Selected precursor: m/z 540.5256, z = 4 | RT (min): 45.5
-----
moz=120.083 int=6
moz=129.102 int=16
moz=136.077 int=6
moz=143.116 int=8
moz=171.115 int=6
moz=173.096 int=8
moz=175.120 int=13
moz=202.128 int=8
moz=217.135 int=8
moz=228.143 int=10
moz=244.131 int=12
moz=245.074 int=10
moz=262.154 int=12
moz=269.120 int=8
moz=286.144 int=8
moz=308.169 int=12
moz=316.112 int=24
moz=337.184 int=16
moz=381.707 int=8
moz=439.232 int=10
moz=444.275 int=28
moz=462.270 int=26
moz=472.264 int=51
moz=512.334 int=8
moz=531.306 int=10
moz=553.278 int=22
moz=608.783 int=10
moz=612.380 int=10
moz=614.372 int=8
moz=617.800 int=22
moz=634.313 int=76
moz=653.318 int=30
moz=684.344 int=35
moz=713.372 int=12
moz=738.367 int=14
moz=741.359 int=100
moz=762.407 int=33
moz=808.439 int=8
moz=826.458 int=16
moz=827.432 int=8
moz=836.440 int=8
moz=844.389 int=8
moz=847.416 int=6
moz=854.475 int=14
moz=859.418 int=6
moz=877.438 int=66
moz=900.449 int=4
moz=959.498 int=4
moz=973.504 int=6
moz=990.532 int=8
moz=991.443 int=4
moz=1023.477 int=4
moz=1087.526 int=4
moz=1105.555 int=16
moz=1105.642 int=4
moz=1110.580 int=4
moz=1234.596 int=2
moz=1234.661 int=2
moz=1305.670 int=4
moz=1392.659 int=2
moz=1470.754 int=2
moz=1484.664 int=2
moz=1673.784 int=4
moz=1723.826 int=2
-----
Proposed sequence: ARPFPDGLAEDIDKGDVTSR
Reliability: 0.99
Elemental formula: C92H147N27O33; Theoretical neutral mass: 2158.0655 Da; Precursor mass error: +3.6 ppm; Intensity explained: 76%; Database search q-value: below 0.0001; Order not fixed by the main ion series: A1-R2, P3-F4, P5-D6, G15-D16, V17-T18
Annotated peaks: [(120.083, "imm. F"), (171.115, "int(GL)"), (173.096, "y3-H2O^2"), (175.120, "y1"), (228.143, "b2"), (244.131, "int(DK)"), (245.074, "int(ED)"), (262.154, "y2"), (308.169, "b3-NH3"), (316.112, "int(AED)"), (381.707, "y7^2"), (444.275, "a4"), (462.270, "y4"), (472.264, "b4"), (553.278, "y10^2"), (608.783, "y11-H2O^2"), (617.800, "y11^2"), (634.313, "y6"), (653.318, "y12^2"), (684.344, "b6"), (713.372, "a7"), (738.367, "y14^2"), (741.359, "b7"), (762.407, "y7"), (836.440, "b8-H2O"), (859.418, "y8-H2O"), (877.438, "y8"), (973.504, "y9-NH3"), (990.532, "y9"), (1087.526, "y10-H2O"), (1105.555, "y10"), (1234.596, "y11")]

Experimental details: The material is from Cyprinus carpio. The sample: material: skin mucus; treatment: non-exposed control; group: non-exposed control. The proteins were cleaved with trypsin. Data were collected on TripleTOF 5600.